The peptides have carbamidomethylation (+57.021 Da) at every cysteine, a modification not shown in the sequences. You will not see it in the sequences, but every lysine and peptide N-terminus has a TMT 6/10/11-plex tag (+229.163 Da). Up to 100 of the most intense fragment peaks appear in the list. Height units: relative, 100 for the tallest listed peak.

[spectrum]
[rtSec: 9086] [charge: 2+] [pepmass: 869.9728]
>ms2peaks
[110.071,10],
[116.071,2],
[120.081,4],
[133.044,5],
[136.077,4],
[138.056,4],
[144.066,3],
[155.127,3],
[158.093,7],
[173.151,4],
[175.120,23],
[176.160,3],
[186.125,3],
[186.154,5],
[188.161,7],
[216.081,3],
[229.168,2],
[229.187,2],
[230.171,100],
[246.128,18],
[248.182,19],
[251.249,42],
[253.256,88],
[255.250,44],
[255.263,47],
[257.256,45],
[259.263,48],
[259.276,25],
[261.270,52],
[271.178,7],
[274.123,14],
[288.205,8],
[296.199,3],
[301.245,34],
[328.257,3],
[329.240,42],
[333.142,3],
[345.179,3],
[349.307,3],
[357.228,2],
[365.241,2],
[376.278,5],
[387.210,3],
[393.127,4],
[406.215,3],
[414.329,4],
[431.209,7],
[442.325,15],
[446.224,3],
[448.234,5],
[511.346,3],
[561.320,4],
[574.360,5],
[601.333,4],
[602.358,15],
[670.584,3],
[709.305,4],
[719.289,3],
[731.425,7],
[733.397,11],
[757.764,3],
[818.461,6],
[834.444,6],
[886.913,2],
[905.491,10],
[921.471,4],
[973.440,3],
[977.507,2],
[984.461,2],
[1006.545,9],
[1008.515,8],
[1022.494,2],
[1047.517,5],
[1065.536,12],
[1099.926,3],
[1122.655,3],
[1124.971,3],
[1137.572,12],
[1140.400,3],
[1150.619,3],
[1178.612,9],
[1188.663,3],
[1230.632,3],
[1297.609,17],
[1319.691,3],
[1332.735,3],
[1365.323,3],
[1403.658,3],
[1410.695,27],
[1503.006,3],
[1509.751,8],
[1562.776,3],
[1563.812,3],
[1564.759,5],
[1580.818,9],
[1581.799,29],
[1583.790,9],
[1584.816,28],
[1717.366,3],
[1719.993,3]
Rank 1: VLCMTSSGLICLR - firm, 99%
Modified residues: only the fixed ones
Share of listed intensity explained: 39%
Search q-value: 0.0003
Taxon: Mytilus galloprovincialis
Precursor neutral mass: 1737.931 Da
Order not shown by the fragments: none
Annotated peaks: 133.044 -> immonium C(cam) | 158.093 -> y1-NH3 | 175.120 -> y1 | 230.171 -> whole tag | 271.178 -> y2-NH3 | 288.205 -> y2 | 301.245 -> a1 | 329.240 -> b1 | 333.142 -> internal TSSG | 345.179 -> internal SSGL | 387.210 -> internal LIC | 393.127 -> internal CMT | 414.329 -> a2 | 431.209 -> y3-NH3 | 442.325 -> b2 | 448.234 -> y3 | 561.320 -> y4 | 574.360 -> a3 | 602.358 -> b3 | 731.425 -> y6 | 733.397 -> b4 | 818.461 -> y7 | 834.444 -> b5 | 905.491 -> y8 | 921.471 -> b6 | 1006.545 -> y9 | 1008.515 -> b7 | 1047.517 -> b8-H2O | 1065.536 -> b8 | 1137.572 -> y10 | 1150.619 -> a9 | 1178.612 -> b9 | 1297.609 -> y11 | 1410.695 -> y12

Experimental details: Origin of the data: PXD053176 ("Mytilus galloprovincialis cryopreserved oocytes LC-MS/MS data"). Derived from Mytilus galloprovincialis. The proteins were cleaved with trypsin. Tandem mass spectra were obtained on LTQ Orbitrap Elite.